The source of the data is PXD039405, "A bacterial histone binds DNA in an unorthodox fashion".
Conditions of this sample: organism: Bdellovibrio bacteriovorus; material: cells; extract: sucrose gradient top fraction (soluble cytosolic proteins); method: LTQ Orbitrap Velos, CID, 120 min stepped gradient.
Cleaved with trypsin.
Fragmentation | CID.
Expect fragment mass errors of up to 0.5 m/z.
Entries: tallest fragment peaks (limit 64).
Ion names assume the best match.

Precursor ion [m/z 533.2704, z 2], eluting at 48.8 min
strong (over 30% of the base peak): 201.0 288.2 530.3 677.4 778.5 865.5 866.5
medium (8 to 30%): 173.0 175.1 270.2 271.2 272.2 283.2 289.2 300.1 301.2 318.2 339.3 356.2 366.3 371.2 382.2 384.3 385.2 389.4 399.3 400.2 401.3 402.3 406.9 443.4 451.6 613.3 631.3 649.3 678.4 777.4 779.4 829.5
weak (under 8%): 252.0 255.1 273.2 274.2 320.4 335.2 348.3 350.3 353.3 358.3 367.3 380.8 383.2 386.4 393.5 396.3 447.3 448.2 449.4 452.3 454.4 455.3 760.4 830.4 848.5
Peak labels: 175.1 = y1; 530.3 = y4; 677.4 = y5; 339.3 = y5++; 778.5 = y6; 865.5 = y7; 201.0 = b2; 288.2 = b3; 649.3 = b6; 777.4 = b7; 271.2 = y2-H2O; 272.2 = y2-NH3; 399.3 = y3-H2O; 848.5 = y7-NH3; 270.2 = b3-H2O; 371.2 = b4-H2O; 631.3 = b6-H2O; 173.0 = a2; 678.4 = y5 iso1; 779.4 = y6 iso1; 866.5 = y7 iso1
Candidate: AESTFIQNR - 0.99
PTMs: none
Formula: C45H72N14O16
Theoretical neutral mass: 1064.5251 Da
Precursor mass error: +1.1 ppm
Organism: Bdellovibrio bacteriovorus
Measured neutral mass: 1064.526 Da
Order taken from the database: A1-E2